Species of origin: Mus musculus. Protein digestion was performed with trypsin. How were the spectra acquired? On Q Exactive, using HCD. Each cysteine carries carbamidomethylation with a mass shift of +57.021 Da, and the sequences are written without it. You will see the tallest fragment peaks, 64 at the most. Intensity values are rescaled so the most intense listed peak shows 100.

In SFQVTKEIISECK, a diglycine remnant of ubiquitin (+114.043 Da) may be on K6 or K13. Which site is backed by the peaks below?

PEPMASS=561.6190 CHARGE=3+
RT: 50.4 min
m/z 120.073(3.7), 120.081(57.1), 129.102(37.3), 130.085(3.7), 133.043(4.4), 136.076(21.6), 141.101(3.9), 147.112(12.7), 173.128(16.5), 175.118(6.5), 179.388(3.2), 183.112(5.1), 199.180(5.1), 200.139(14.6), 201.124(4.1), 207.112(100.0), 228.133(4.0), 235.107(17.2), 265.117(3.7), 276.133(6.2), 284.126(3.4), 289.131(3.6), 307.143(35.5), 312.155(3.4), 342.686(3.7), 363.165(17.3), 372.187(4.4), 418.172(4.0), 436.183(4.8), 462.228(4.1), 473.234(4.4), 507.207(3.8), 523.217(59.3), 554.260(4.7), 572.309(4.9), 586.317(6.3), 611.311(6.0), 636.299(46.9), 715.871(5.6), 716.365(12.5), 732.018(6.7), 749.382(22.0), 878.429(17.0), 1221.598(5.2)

Placement on K6 fits y2 at 307.143, y4 at 523.217 and y5 at 636.299; placement on K13 does not. The modification sits at K6, so the peptide is SFQVTK(gg)EIISECK.

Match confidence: 99%
Identified fragments:
y1	147.112
y2	307.143
y3	436.183
y4	523.217
y5	636.299
y6	749.382
y7	878.429
y9	1221.598
y9++	611.311
b2	235.107
b3	363.165
b4	462.228
y1-H2O	129.102
y1-NH3	130.085
y2-H2O	289.131
y3-H2O	418.172
y11-H2O++	715.871
y11-NH3++	716.365
b9-NH3++	572.309
a2	207.112
internal VT-CO	173.128
internal VT-H2O	183.112
internal QV-CO	200.139
internal VT	201.124
internal QV	228.133
internal FQ	276.133
internal K(gg)E	372.187
internal TK(gg)E	473.234
internal TK(gg)EI	586.317
immonium F	120.081
immonium C(cam)	133.043